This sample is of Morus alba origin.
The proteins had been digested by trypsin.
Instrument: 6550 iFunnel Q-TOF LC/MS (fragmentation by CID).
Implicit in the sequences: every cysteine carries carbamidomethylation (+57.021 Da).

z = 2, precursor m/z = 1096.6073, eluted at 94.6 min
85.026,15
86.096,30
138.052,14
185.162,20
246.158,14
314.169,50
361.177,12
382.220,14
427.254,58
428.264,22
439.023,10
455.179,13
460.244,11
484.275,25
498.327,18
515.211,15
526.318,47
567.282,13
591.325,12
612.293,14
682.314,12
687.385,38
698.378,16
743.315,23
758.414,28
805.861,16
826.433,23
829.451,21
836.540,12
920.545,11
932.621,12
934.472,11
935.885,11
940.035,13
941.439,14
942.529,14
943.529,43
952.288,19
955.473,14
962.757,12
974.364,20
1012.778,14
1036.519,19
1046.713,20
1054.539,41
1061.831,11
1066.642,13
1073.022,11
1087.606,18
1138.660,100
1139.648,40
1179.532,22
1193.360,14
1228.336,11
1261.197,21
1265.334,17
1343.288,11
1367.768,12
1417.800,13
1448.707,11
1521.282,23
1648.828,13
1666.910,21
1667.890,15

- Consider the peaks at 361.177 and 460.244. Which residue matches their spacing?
  The gap equals 99.067 and corresponds to valine (V), which has a residue mass of 99.068.

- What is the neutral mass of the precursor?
  The calculation (m/z − 1.00728) × 2 returns 2191.200 Da.

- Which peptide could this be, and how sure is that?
  VVDLVGDQDIPVIAAGGIVDAR (99%)

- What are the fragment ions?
  86.096 is L/I immonium, 246.158 is y2, 314.169 is b3, 361.177 is y3, 427.254 is b4, 460.244 is y4, 498.327 is a5, 526.318 is b5, 687.385 is y7, 698.378 is b7, 758.414 is y8, 826.433 is b8, 829.451 is y9, 940.035 is y19++, 941.439 is b9, 942.529 is y10, 1036.519 is b10-H2O, 1054.539 is b10, 1087.606 is precursor-H2O++, 1138.660 is y12

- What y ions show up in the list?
  y2, y3, y4, y7, y8, y9, y10, y12 and y19.

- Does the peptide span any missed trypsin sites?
  No.